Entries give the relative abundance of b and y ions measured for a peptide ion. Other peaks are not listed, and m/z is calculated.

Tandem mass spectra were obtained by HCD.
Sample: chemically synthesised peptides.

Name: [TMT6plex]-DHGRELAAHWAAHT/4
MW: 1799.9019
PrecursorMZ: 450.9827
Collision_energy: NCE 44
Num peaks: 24
120.066 28 y1
241.632 7 b2(2+)
257.124 35 y2
270.142 3 b3(2+)
275.479 4 b5(3+)
328.162 9 y3
345.197 93 b1
348.193 29 b4(2+)
406.218 3 b9(3+)
412.714 56 b5(2+)
468.244 3 b10(3+)
469.256 60 b6(2+)
482.256 15 b2
504.775 100 b7(2+)
539.278 7 b3
540.293 78 b8(2+)
585.278 4 y5
608.823 35 b9(2+)
701.862 2 b10(2+)
737.381 2 b11(2+)
824.421 3 b5
937.505 3 b6
1008.542 5 b7
1079.579 11 b8

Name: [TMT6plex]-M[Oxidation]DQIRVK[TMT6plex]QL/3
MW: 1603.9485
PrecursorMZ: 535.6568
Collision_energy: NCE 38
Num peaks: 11
132.102 3 y1
260.160 3 y2
377.206 2 b1
436.798 4 y5(2+)
492.233 13 b2
493.340 7 y6(2+)
557.369 100 y7(2+)
614.882 34 y8(2+)
617.418 17 y3
620.291 9 b3
716.487 11 y4

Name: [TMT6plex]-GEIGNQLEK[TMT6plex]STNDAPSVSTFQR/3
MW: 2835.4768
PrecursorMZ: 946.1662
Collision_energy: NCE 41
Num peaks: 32
175.119 65 y1
287.192 28 b1
303.178 12 y2
416.234 100 b2
450.246 12 y3
529.318 27 b3
551.294 8 y4
586.340 18 b4
638.326 15 y5
700.383 27 b5
714.417 12 b9(2+)
737.394 5 y6
757.933 4 b10(2+)
808.456 3 b11(2+)
824.426 5 y7
828.441 25 b6
865.478 4 b12(2+)
883.965 3 y14(2+)
921.479 27 y8
922.991 33 b13(2+)
941.525 11 b7
948.487 6 y15(2+)
958.510 10 b14(2+)
992.516 68 y9
1005.029 1 y16(2+)
1050.552 1 b16(2+)
1070.568 14 b8
1107.543 5 y10
1154.590 1 y19(2+)
1221.586 4 y11
1322.634 4 y12
1409.666 5 y13

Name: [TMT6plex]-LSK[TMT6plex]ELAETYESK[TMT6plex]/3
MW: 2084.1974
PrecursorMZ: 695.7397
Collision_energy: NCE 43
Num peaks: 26
343.254 49 b1
376.276 51 y1
394.276 15 b3(2+)
430.286 23 b2
458.797 100 b4(2+)
463.308 80 y2
515.339 38 b5(2+)
550.858 34 b6(2+)
592.350 33 y3
615.379 42 b7(2+)
665.903 15 b8(2+)
747.434 3 b9(2+)
755.414 19 y4
787.544 4 b3
811.956 5 b10(2+)
855.472 2 b11(2+)
856.461 15 y5
871.982 4 y11(2+)
916.587 14 b4
985.504 10 y6
1029.671 6 b5
1056.541 11 y7
1100.708 4 b6
1169.625 4 y8
1229.751 4 b7
1298.668 2 y9

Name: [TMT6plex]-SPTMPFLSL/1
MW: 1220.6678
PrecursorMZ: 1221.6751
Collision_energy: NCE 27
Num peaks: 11
219.134 1 y2
317.202 17 b1
515.303 17 b3
576.339 19 y5
646.343 100 b4
707.380 5 y6
743.396 3 b5
890.464 22 b6
905.480 28 y8
1003.548 41 b7
1090.580 23 b8

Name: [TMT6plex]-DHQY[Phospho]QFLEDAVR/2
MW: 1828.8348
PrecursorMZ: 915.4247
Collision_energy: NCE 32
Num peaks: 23
175.119 89 y1
274.187 11 y2
345.197 100 b1
345.224 95 y3
460.251 48 y4
482.256 48 b2
564.739 24 b6(2+)
589.294 22 y5
610.315 28 b3
621.281 9 b7(2+)
685.803 12 b8(2+)
702.378 15 y6
743.316 45 b9(2+)
778.835 10 b10(2+)
849.446 15 y7
977.505 13 y8
981.403 14 b5
1128.471 13 b6
1220.535 18 y9
1241.555 9 b7
1348.593 6 y10
1370.598 11 b8
1485.625 53 b9

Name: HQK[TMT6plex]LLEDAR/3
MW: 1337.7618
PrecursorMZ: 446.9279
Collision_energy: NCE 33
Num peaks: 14
175.119 22 y1
246.156 100 y2
266.125 15 b2
312.195 23 b3(2+)
361.183 3 y3
368.737 15 b4(2+)
425.279 5 b5(2+)
489.800 3 b6(2+)
490.226 9 y4
537.329 49 y7(2+)
547.314 21 b7(2+)
601.359 53 y8(2+)
603.310 15 y5
716.394 10 y6

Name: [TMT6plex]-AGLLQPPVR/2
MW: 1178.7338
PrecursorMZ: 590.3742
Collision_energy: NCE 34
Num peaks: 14
175.119 41 y1
301.207 25 b1
358.229 10 b2
371.240 3 y3
468.293 34 y4
471.313 28 b3
584.397 40 b4
596.352 10 y5
709.436 14 y6
712.456 100 b5
809.508 1 b6
822.520 4 y7
879.541 27 y8
1005.629 10 b8